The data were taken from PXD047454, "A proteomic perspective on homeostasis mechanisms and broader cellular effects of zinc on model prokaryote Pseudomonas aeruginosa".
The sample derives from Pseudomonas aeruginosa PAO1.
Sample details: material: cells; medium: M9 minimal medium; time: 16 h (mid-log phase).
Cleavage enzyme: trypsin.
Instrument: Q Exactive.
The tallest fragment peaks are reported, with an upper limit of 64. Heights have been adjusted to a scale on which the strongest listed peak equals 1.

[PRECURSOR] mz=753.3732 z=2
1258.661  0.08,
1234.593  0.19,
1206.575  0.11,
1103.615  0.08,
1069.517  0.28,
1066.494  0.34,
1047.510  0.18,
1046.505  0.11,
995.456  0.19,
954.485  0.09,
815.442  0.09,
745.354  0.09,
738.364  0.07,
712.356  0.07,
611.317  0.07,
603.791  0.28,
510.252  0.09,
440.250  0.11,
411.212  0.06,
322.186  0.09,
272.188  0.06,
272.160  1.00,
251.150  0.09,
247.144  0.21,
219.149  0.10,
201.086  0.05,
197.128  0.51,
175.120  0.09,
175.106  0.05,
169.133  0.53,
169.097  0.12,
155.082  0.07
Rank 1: LHAMGLDEQAPAPVG
ID confidence: very strong, 99%
Chemical formula: C65H104N18O21S
Calculated monoisotopic mass: 1504.7344 Da
Share of listed intensity explained: 61%
Bond coverage: 8 of 14
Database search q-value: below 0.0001
Protein match: ATP-dependent lipid A-core flippase (msbA, Q9HUG8)
Location: 589-603
Protein's organism: Pseudomonas aeruginosa
Neutral mass: 1504.732 Da
Order not fixed by the main ion series: L1-H2, M4-G5, L6-D7, E8-Q9, P11-A12, V14-G15
Interpreted peaks:
  272.160 y3
  169.133 int. PV-CO
  197.128 int. PV
  1066.494 b10
  995.456 b9
  1234.593 b12
  169.097 int. AP
  440.250 y5
  251.150 b2
  322.186 b3
  510.252 b5
  738.364 b7
  175.106 y2